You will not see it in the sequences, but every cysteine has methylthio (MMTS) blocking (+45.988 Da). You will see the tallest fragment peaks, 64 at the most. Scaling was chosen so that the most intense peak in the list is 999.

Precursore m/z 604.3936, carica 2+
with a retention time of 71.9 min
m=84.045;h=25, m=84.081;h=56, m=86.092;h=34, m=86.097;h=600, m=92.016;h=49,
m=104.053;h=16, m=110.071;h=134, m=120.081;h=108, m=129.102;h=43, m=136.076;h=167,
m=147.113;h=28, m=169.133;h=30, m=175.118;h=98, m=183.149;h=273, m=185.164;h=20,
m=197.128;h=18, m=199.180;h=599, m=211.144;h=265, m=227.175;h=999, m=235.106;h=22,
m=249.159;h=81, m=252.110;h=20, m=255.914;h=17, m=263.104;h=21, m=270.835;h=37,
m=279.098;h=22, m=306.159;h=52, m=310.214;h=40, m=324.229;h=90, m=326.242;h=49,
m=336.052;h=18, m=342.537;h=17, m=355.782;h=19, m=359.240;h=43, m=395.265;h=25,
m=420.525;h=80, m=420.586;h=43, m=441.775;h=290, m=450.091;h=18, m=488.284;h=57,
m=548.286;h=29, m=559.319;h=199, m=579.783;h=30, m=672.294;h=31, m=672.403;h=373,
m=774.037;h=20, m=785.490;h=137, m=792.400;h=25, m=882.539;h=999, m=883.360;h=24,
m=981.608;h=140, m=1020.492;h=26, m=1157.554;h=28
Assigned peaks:
- Imm-E-18, 84.045
- Imm-L/I, 86.097
- int VP-28, 169.133
- y1, 175.118
- int PL-28, 183.149
- int VP, 197.128
- a2, 199.180
- int PL, 211.144
- b2, 227.175
- int LVP, 310.214
- int PLL, 324.229
- b3, 326.242
- y3, 359.240
- int PLLA, 395.265
- y8^2+, 441.775
- y4, 488.284
- y5, 559.319
- y6, 672.403
- y7, 785.490
- y8, 882.539
- y9, 981.608
Interpretation: LLVPLLAEAIR, confident
Modified residues: none | Molecular formula: C57H102N14O14 | Calculated mass: 1206.7700 Da | Precursor error: +2.2 ppm | Explained intensity: 80% | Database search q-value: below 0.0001 | Protein's organism: Diaphorina citri | Observed mass: 1206.773 Da | Order not fixed by the main ion series: A9-I10

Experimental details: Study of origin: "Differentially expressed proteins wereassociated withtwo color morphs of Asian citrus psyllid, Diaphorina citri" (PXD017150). Origin (species): Diaphorina citri. Protease used: trypsin. The mass spectrometer used for acquisition was Q Exactive.